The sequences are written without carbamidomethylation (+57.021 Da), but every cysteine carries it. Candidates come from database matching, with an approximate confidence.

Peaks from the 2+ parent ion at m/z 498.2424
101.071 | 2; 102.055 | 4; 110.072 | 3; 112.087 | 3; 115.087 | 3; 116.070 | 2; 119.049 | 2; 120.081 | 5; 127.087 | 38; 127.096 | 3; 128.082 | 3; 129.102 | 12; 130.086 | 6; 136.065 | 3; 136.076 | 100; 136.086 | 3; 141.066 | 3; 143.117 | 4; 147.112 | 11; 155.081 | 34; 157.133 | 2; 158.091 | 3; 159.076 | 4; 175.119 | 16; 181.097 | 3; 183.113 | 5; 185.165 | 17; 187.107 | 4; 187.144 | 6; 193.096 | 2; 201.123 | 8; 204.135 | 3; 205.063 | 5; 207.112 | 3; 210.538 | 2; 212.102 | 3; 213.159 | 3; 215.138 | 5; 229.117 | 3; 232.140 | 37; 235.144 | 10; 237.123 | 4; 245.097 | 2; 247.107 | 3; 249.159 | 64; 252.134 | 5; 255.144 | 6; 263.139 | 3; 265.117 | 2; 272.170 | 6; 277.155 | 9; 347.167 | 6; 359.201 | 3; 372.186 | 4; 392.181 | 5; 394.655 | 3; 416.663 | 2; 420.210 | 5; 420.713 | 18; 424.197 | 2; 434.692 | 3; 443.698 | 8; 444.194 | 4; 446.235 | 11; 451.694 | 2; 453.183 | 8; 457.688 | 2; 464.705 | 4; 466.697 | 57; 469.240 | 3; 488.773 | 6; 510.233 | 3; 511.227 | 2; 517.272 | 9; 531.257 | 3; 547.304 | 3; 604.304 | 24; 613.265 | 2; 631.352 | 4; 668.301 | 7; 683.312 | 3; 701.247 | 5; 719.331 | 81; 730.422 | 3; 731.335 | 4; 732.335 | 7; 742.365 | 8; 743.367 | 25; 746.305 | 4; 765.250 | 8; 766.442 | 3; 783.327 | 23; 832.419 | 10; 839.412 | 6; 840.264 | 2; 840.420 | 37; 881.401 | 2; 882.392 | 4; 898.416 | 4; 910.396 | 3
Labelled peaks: 175.119: y1 +R, 272.170: y2 +P, 359.201: y3 +S, 446.235: y4 +S, 517.272: y5 +A, 604.304: y6 +S, 719.331: y7 +D, 832.419: y8 +L, 277.155: b2 +YL, 392.181: b3 +D, 158.091: y1-NH3, 255.144: y2-NH3, 249.159: a2, 112.087: immonium R-NH3, 136.076: immonium Y
Likeliest peptide: YLDSASSPR, probability 99%
Modified residues: none
Error: -1.7 ppm
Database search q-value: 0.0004
Order not shown by the fragments: none

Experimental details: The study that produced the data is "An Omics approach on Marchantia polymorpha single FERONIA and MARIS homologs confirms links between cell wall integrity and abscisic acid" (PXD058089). The specimen is from Marchantia polymorpha. Protein digestion was performed with trypsin. The spectra come from Q Exactive Plus, and fragmentation was by HCD.